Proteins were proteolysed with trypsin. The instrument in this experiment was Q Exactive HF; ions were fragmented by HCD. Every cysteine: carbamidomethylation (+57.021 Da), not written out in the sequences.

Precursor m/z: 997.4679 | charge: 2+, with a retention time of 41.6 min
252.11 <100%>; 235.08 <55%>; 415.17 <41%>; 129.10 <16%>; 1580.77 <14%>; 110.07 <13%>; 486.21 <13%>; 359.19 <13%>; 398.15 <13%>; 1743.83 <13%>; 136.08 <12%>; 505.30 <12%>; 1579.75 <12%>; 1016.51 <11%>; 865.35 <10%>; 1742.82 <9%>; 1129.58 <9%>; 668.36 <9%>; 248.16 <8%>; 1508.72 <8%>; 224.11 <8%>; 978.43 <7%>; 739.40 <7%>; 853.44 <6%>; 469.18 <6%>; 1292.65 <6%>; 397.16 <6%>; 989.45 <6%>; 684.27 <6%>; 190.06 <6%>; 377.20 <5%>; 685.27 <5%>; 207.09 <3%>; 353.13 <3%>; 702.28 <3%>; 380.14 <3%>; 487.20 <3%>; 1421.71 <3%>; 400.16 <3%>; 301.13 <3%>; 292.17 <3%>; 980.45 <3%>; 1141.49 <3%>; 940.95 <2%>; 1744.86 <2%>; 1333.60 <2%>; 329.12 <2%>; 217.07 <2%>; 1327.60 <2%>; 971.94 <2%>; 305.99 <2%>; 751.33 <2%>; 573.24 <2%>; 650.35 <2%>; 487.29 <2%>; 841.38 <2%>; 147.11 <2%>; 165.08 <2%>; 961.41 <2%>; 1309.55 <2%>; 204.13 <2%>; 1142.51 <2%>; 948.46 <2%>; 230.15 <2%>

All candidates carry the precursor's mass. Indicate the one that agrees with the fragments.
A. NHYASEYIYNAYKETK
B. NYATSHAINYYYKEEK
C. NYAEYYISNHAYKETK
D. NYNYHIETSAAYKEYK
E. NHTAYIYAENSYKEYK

A

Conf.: 0.99
Identified fragments: imm. H = 110.07, y1-H2O = 129.10, imm. Y = 136.08, y1 = 147.11, a2 = 224.11, y2-H2O = 230.15, b2-NH3 = 235.08, y2 = 248.16, b2 = 252.11, YK internal = 292.17, HY internal = 301.13, y3-H2O = 359.19, y3 = 377.20, b3-H2O = 397.16, b3-NH3 = 398.15, b3 = 415.17, b4-NH3 = 469.18, b4 = 486.21, y4-H2O = 487.29, y4 = 505.30, b5 = 573.24, y5-H2O = 650.35, y5 = 668.36, b6-H2O = 684.27, b6-NH3 = 685.27, b6 = 702.28, y6 = 739.40, y7 = 853.44, b7 = 865.35, b8-NH3 = 961.41, b8 = 978.43, y8 = 1016.51, y9 = 1129.58, b9 = 1141.49, y10 = 1292.65, b11-NH3 = 1309.55, y11 = 1421.71, y12 = 1508.72, y13 = 1579.75, y14 = 1742.82, y14 iso1 = 1743.83